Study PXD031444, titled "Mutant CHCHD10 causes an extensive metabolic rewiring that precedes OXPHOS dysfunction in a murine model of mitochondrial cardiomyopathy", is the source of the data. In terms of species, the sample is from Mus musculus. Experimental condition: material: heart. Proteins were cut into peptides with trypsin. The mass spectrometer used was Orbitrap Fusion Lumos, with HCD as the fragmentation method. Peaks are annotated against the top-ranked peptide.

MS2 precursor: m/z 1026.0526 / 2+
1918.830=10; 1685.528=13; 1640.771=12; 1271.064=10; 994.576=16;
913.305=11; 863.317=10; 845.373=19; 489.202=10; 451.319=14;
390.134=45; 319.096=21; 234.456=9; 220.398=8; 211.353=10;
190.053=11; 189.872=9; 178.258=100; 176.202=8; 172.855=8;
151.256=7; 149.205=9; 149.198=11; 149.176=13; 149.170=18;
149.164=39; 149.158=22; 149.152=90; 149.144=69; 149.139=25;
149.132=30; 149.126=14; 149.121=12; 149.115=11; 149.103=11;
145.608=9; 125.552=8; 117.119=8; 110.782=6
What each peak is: y1 (451.32), y6 (994.58), b1 (190.05), b2 (319.10), b3 (390.13), b4 (489.20), b7 (845.37)
Proposed peptide: [Acetyl]-M[Oxidation]EAVLNELVSVEDLK[TMTpro], 99%
Modifications: acetylation on the N-terminus, oxidation on M1 and a TMTpro tag on K15 | Error: +3.8 ppm | Matched intensity: 18% | Protein: Mitochondrial fission 1 protein (Fis1, Q9CQ92) | Location: 1-15 | Species: Mus musculus | Neutral mass: 2050.091 Da | Residues the ladder does not order: L5-E7, L8-V9, S10-L14